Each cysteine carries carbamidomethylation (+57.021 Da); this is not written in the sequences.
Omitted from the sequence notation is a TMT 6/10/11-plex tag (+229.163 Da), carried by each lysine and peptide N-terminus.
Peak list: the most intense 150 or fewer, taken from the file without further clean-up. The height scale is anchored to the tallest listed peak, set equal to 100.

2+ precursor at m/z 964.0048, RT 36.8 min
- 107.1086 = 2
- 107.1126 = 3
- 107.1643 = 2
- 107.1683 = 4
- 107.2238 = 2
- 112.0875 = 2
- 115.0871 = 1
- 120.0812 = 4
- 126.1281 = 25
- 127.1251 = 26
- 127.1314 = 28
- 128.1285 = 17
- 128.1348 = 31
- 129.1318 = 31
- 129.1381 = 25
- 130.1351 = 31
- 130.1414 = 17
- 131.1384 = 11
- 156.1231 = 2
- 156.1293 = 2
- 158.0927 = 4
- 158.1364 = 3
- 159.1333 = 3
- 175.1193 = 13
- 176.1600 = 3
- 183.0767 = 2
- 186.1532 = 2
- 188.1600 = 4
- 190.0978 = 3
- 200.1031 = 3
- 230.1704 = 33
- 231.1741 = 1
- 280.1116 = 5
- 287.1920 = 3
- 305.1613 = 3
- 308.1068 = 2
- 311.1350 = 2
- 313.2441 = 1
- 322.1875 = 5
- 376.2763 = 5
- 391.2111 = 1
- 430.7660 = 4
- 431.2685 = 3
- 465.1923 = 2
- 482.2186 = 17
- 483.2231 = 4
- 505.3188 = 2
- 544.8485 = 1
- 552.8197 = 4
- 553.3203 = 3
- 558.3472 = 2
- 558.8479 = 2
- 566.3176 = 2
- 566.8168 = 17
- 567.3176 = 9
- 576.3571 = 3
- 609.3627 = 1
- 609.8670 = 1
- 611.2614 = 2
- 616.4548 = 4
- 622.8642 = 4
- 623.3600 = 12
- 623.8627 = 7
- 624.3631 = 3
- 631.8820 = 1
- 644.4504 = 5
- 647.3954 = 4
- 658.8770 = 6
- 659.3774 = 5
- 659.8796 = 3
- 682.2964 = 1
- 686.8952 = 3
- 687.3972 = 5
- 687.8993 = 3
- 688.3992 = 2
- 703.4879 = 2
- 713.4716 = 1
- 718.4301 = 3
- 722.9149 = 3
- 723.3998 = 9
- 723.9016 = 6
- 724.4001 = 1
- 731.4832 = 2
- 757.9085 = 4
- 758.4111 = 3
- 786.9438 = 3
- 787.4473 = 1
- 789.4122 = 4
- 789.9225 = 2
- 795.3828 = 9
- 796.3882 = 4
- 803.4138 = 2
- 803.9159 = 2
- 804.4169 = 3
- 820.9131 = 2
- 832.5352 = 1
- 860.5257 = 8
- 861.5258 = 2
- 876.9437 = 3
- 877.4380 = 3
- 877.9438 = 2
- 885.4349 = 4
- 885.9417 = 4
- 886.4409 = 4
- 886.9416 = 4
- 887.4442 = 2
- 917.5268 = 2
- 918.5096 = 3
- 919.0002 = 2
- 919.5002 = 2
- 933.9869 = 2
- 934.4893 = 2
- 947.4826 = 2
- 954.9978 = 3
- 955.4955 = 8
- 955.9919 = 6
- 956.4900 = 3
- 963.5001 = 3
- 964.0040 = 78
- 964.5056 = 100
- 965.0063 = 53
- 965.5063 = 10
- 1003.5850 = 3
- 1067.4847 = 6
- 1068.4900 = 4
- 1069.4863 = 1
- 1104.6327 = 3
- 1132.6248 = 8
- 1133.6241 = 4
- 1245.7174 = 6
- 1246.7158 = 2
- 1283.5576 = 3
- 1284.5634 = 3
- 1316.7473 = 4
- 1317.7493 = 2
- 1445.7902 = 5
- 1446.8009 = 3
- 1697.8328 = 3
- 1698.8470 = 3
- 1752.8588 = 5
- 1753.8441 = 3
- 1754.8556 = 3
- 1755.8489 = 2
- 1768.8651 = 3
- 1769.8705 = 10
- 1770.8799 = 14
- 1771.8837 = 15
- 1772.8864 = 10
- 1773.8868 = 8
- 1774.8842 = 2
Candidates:
* GKSEE[+14.0157]ELAECFR (85%)
PTMs: methylation on E5; Chemical formula: C77[13C]8H137N19[15N]2O27S; Monoisotopic mass: 1925.9923 Da; Precursor error: +1.4 ppm; Matched intensity: 77%; Backbone bonds with an ion: 11 of 11; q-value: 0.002; Protein: Troponin C, skeletal muscle (Tnnc2, P20801); Residues: 90-101; Species: Mus musculus; Observed mass: 1925.995 Da; Order not shown by the fragments: none
Annotation:
  175.1193 y1
  322.1875 y2
  482.2186 y3
  611.2614 y4
  682.2964 y5
  795.3828 y6
  1067.4847 y8
  1283.5576 y10
  820.9131 y11²⁺
  287.1920 b1
  644.4504 b2
  731.4832 b3
  860.5257 b4
  1003.5850 b5
  1132.6248 b6
  566.8168 b6²⁺
  1245.7174 b7
  623.3600 b7²⁺
  1316.7473 b8
  658.8770 b8²⁺
  1445.7902 b9
  723.3998 b9²⁺
  803.4138 b10²⁺
  876.9437 b11²⁺
  158.0927 y1-NH3
  305.1613 y2-NH3
  465.1923 y3-NH3
  713.4716 b3-H2O
  616.4548 a2
  703.4879 a3
  832.5352 a4
  1104.6327 a6
  954.9978 p-H2O²⁺
  955.4955 p-NH3²⁺
  964.0040 p²⁺
  280.1116 int. CF-CO
  308.1068 int. CF
  112.0875 immonium R-NH3
  120.0812 immonium F
  230.1704 intact tag
  126.1281 reporter
  127.1251 reporter
  127.1314 reporter
  128.1285 reporter
  128.1348 reporter
  129.1318 reporter
  129.1381 reporter
  130.1351 reporter
  130.1414 reporter
  131.1384 reporter
  231.1741 intact tag isotope
  483.2231 y3 isotope
  567.3176 b6²⁺ isotope
  623.8627 b7²⁺ isotope
  624.3631 b7²⁺ 2nd isotope
  659.3774 b8²⁺ isotope
  659.8796 b8²⁺ 2nd isotope
  723.9016 b9²⁺ isotope
  724.4001 b9²⁺ 2nd isotope
  796.3882 y6 isotope
  803.9159 b10²⁺ isotope
  804.4169 b10²⁺ 2nd isotope
  861.5258 b4 isotope
  877.4380 b11²⁺ isotope
  877.9438 b11²⁺ 2nd isotope
  955.9919 p-NH3²⁺ isotope
  956.4900 p-NH3²⁺ 2nd isotope
  964.5056 p²⁺ isotope
  965.0063 p²⁺ 2nd isotope
  965.5063 p²⁺ 3rd isotope
  1068.4900 y8 isotope
  1069.4863 y8 2nd isotope
  1133.6241 b6 isotope
  1246.7158 b7 isotope
  1284.5634 y10 isotope
  1317.7493 b8 isotope
  1446.8009 b9 isotope

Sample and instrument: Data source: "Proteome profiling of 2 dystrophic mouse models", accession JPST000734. Derived from Mus musculus. Sample details: strain: C57BL/6 background; material: tibialis anterior muscle; health: mixed: healthy and Duchenne muscular dystrophy models; time: 16 weeks of age; multiplexed genotypes: wild type, mdx, mdx52 (3 mice each); fraction: IEF fraction 71. Digest: trypsin. The instrument in this experiment was Q Exactive; ions were fragmented by HCD.